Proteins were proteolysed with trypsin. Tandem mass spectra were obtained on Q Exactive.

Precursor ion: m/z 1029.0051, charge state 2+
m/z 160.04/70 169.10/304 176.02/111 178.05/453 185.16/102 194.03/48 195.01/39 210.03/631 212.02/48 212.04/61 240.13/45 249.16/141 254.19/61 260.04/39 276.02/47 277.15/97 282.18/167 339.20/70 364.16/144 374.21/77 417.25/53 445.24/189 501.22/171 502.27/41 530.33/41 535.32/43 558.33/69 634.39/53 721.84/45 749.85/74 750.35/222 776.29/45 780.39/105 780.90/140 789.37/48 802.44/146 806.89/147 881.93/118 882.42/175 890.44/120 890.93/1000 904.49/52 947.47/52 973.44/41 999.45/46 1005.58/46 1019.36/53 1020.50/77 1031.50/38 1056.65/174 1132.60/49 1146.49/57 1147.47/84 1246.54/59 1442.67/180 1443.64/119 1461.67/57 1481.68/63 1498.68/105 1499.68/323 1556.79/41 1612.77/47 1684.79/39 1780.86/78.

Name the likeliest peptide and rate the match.
YLPAIGPVVKQDC[Carbamidomethyl]N[Deamidated]HC[Carbamidomethyl]GK
Conf.: high, 98%

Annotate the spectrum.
{"y16++": 890.93, "y13": 1499.68, "internal PA": 169.10, "y13++": 750.35, "b4": 445.24, "y12": 1442.67, "y16-NH3++": 882.42, "y4": 501.22, "internal LPA": 282.18, "y14++": 806.89, "y3": 364.16, "a2": 249.16, "y16-H2O++": 881.93, "b2": 277.15, "y9": 1147.47, "y16": 1780.86, "prec-NH3++": 1020.50, "b3": 374.21, "b5": 558.33, "y13-H2O": 1481.68, "y10": 1246.54, "y8": 1019.36, "a4": 417.25, "y17++": 947.47, "y14": 1612.77, "y6": 776.29, "y12++": 721.84, "b14": 1556.79}

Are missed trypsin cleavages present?
1, located after K10.

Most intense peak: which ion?
Ion: y16++. m/z: 890.93. Corresponds to the last 16 residues (PAIGPVVKQDCNHCGK), charge 2+.

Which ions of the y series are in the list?
y3, y4, y6, y8, y9, y10, y12, y13, y14, y16 and y17.

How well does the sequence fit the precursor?
From the calculated m/z, 1029.0008, an error of +4.2 ppm follows.